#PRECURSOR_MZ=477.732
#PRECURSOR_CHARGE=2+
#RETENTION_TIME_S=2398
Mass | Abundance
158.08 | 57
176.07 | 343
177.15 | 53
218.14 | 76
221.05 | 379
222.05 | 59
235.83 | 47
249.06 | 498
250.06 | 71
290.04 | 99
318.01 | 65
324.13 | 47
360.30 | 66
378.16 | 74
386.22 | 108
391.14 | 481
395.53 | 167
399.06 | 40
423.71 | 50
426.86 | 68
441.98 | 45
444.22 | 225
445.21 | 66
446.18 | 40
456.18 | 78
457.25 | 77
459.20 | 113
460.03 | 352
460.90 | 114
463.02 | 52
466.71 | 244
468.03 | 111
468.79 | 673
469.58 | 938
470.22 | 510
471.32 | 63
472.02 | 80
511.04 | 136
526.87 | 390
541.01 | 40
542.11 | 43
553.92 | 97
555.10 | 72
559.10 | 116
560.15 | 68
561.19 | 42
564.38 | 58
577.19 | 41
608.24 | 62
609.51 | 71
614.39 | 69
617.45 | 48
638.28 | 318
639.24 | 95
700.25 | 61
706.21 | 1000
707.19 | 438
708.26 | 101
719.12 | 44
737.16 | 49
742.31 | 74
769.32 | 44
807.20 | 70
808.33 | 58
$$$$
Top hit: FTFDPEAK - 99%
Calculated monoisotopic mass: 953.4494 Da; Cleavages seen: 6 of 7; Observed mass: 953.449 Da
Fragment matches:
218.14 y2
221.05 a2
249.06 b2
378.16 b3-18
444.22 y4
445.21 y4 M+1
468.79 parent-18^2
469.58 parent-17^2
511.04 b4
542.11 y5-17
559.10 y5
608.24 b5
706.21 y6
707.19 y6 M+1
719.12 b6-18
737.16 b6
807.20 y7

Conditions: The proteins underwent trypsin digestion. Fragmentation type: CID. Low-resolution MS/MS; allow 0.5 m/z on fragment masses.